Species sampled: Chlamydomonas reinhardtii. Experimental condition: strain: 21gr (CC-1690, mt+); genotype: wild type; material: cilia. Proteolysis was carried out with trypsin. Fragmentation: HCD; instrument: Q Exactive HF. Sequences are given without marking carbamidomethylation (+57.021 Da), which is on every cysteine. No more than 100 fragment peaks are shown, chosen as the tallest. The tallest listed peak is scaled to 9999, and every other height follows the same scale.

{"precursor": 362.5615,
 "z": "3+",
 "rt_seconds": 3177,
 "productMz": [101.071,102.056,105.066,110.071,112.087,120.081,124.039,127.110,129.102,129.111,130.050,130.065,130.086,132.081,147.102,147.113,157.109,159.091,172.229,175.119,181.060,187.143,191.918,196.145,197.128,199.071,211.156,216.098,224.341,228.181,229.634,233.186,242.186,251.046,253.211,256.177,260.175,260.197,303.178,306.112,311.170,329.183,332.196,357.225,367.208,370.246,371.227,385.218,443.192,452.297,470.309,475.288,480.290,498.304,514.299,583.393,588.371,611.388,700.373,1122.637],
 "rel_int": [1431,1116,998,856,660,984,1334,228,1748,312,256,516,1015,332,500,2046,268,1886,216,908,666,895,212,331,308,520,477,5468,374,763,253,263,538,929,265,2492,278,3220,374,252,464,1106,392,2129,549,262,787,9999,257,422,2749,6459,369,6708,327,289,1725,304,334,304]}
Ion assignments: immonium Q 101.07, immonium E 102.06, immonium R-NH3 112.09, b2-NH3²⁺ 120.08, y1-H2O 129.10, y1-NH3 130.09, y1 147.11, int. SQ 216.10, a2 228.18, y4-NH3²⁺ 229.63, y2-H2O 242.19, b2 256.18, y2 260.20, int. LSQ-H2O 311.17, int. LSQ 329.18, a3 357.23, b3-H2O 367.21, y3-H2O 370.25, y3-NH3 371.23, b3 385.22, a4 470.31, y4 475.29, b4-H2O 480.29, b4 498.30, a5 583.39, y5 588.37, b5 611.39
Leading candidate: RVELLSQLK [confident]
Backbone bonds with an ion: 6 of 8
Source protein: EF-hand domain-containing protein (CHLRE_10g466650v5, A8I1S7)
Protein positions: 272-280
Organism: Chlamydomonas reinhardtii
Precursor neutral mass: 1084.663 Da
Stretches of unproven order: R1-V2, S6-Q7